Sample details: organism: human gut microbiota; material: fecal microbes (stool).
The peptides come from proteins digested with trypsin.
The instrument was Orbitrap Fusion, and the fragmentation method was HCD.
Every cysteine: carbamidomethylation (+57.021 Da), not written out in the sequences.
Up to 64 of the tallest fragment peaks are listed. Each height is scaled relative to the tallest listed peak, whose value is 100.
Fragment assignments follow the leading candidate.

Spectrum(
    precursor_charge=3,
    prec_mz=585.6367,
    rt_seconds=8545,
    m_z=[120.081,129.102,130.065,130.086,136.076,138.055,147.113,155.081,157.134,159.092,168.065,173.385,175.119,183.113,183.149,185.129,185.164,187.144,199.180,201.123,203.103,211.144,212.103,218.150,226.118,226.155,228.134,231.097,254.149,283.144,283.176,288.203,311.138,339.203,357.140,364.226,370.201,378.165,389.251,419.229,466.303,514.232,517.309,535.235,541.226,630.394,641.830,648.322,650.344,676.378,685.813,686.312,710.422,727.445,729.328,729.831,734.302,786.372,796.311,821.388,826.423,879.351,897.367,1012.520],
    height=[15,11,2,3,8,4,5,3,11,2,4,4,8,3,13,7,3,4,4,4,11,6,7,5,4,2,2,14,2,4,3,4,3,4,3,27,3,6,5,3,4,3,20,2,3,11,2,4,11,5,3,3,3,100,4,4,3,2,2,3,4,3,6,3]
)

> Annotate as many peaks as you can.
y1 +R at 175.119, y2 +L at 288.203, y3 +T at 389.251, y4 +Q at 517.309, y5 +L at 630.394, y6 +P at 727.445, y6²⁺ at 364.226, b2 +TE at 231.097, b3 +F at 378.165, b4 +Y at 541.226, y6-NH3 at 710.422, b7-H2O at 796.311, b8-H2O at 897.367, a2 at 203.103, internal IP-CO at 183.149, internal IP at 211.144, internal FY-CO at 283.144, internal FY at 311.138, internal PLQ at 339.203, imm. F at 120.081, imm. Y at 136.076

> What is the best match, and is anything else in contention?
TEFYSEGTIPLQTLR
Probability correct: 0.99
Other contenders: none in contention